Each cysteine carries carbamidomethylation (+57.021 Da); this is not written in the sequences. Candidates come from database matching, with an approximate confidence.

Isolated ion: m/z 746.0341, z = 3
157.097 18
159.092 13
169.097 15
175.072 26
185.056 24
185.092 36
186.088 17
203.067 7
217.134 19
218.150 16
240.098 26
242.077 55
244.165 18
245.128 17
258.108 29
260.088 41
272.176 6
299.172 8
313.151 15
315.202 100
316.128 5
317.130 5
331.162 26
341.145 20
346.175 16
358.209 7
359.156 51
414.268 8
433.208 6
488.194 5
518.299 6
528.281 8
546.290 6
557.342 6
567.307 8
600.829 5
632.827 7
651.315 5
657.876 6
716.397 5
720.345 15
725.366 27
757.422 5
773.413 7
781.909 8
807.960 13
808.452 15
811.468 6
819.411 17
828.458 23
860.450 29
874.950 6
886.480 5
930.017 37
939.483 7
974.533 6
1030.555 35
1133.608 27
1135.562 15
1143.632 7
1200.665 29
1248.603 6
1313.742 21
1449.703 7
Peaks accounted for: [(218.15, "y2 +AK"), (315.20, "y3 +P"), (414.27, "y4 +V"), (828.46, "y7 +WEV"), (1133.61, "y10 +PAH"), (567.31, "y10^2"), (632.83, "y11^2 +M"), (725.37, "y13^2 +GQ"), (781.91, "y14^2 +L"), (874.95, "y15^2 +W"), (939.48, "y16^2 +E"), (203.07, "b2 +DS"), (260.09, "b3 +G"), (359.16, "b4 +V"), (488.19, "b5 +E"), (185.06, "b2-H2O"), (242.08, "b3-H2O"), (341.15, "b4-H2O"), (175.07, "a2"), (331.16, "a4"), (157.10, "internal-GV"), (169.10, "internal-PA"), (186.09, "internal-GQ"), (299.17, "internal-LGQ"), (316.13, "internal-EW"), (317.13, "internal-GQM"), (528.28, "internal-VEWL"), (720.35, "internal-PAHWEV"), (159.09, "imm. W")]
Matches:
- DSGVEWLGQMPAHWEVVPAK (secure)
Calculated mass: 2235.0783 Da
Error: +1.0 ppm
Matched intensity: 55%
Bond coverage: 12 of 19
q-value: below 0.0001
Taxon: Caulobacter vibrioides
Neutral mass: 2235.080 Da
Likely interfering peptide: SSTTPFTSLLGLGISTDAKNPK/3 at m/z 745.73, with y2 244.17, y3 358.21, y5 557.34, y7 773.41, y8 860.45, y10 1030.56, y11 1143.63, y13 1313.74

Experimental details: Material from Caulobacter vibrioides was analysed. Sample conditions: strain: NA1000 derivative; material: cells; extract: anti-FLAG co-immunoprecipitation after formaldehyde crosslinking. The protein sample was treated with trypsin for digestion. Fragment spectra were generated by HCD and measured on Q Exactive Plus.